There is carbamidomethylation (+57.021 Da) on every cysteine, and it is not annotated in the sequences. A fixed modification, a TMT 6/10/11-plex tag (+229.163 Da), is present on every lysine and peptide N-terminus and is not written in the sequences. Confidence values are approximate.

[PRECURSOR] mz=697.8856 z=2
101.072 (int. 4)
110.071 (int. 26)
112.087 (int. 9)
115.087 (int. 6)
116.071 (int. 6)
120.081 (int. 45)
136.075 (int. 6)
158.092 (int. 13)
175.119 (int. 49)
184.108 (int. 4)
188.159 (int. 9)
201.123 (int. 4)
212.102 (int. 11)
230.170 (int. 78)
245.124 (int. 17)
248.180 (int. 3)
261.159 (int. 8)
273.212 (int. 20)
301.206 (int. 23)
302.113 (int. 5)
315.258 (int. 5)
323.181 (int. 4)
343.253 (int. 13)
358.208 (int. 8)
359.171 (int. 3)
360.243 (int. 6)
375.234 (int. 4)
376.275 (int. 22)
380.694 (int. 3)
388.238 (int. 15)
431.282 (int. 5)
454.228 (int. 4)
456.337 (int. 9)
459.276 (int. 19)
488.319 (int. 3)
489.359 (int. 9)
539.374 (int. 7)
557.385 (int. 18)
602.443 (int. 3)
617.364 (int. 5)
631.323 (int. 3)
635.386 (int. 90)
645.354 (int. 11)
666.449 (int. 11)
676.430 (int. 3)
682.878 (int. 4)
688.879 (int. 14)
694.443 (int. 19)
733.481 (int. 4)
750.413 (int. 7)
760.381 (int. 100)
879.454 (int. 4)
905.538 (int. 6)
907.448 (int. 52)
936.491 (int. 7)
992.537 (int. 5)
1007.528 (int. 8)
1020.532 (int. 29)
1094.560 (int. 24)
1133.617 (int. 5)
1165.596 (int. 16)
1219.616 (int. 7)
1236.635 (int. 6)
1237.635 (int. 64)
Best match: ASAWDFLISR [very strong]
Mods: only the fixed ones
Formula: C62[13C]4H100N15[15N]O17
Share of listed intensity explained: 68%
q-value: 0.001
Observed mass: 1393.757 Da
Specificity: one end was not made by the enzyme
Identified fragments: 112.087 imm. R-NH3 | 120.081 imm. F | 158.092 y(1)-NH3 | 175.119 y(1) | 201.123 int IS | 230.170 whole tag | 245.124 y(2)-NH3 | 261.159 int FL | 273.212 a(1) | 301.206 b(1) | 302.113 int WD | 358.208 y(3)-NH3 | 360.243 a(2) | 375.234 y(3) | 388.238 b(2) | 431.282 a(3) | 459.276 b(3) | 488.319 y(4) | 617.364 a(4) | 635.386 y(5) | 645.354 b(4) | 688.879 p-H2O++ | 750.413 y(6) | 760.381 b(5) | 879.454 a(6) | 907.448 b(6) | 936.491 y(7) | 992.537 a(7) | 1007.528 y(8) | 1020.532 b(7) | 1094.560 y(9) | 1133.617 b(8)

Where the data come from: This sample is of Nematostella vectensis origin. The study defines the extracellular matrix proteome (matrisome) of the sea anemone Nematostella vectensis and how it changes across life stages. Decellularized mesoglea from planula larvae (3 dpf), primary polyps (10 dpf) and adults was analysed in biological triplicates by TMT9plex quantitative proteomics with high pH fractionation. Experimental condition: material: decellularized mesoglea (extracellular matrix). The enzyme used for digestion was trypsin. Instrument: Q Exactive.